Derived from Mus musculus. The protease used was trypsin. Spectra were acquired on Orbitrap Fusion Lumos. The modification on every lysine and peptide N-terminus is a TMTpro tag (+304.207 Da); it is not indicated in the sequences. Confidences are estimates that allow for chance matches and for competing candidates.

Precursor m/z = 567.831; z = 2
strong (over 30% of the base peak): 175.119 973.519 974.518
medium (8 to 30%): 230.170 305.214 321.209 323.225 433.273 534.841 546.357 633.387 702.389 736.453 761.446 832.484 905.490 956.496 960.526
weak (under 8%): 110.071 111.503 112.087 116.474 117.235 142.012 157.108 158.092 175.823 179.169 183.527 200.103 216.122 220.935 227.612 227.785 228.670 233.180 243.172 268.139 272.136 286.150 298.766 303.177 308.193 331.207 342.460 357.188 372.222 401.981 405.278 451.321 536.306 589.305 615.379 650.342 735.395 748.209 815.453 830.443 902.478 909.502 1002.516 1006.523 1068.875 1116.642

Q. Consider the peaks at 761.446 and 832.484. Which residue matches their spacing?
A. It works out to 71.038, which fits alanine (A) (residue mass 71.037).

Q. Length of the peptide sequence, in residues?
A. 7 residues long.

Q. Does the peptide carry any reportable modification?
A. No modifications to list.

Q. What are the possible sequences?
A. QLSQAQR (firm, 99%)

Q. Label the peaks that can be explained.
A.
175.119: y1
303.177: y2
589.305: y5
702.389: y6
433.273: b1
546.357: b2
633.387: b3
761.446: b4
832.484: b5
157.108: y1-H2O
158.092: y1-NH3
286.150: y2-NH3
357.188: y3-NH3
615.379: b3-H2O
815.453: b5-NH3
405.278: a1
112.087: immonium R-NH3
305.214: tag ion

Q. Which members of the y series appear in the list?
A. y1, y2, y5 and y6.

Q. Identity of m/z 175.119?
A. It is y1 at m/z 175.119: the last residue (R), charge 1+.